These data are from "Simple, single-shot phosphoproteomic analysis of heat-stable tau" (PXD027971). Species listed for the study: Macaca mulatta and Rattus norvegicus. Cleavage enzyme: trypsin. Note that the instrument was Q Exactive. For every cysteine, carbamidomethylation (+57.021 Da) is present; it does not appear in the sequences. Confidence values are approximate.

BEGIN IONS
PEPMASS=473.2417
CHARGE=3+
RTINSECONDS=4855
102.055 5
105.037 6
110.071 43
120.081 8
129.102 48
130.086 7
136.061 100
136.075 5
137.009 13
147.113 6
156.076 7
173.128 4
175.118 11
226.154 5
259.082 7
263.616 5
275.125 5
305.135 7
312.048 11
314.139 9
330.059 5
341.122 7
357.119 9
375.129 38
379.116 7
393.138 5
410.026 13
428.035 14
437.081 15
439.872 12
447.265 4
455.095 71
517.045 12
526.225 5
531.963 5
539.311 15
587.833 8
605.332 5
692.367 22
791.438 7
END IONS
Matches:
1. HHGGHTVSSSQKR 0.99
Modifications: none; Chemical formula: C57H92N24O19; Monoisotopic mass: 1416.6971 Da; Mass error: +4.4 ppm; Intensity explained: 20%; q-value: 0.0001; Neutral mass: 1416.703 Da
Peak identities: 110.071 imm. H, 175.118 y1, 263.616 b5 2+, 275.125 b2, 305.135 b6-H2O 2+, 314.139 b6 2+, 526.225 b5, 605.332 y5, 692.367 y6, 791.438 y7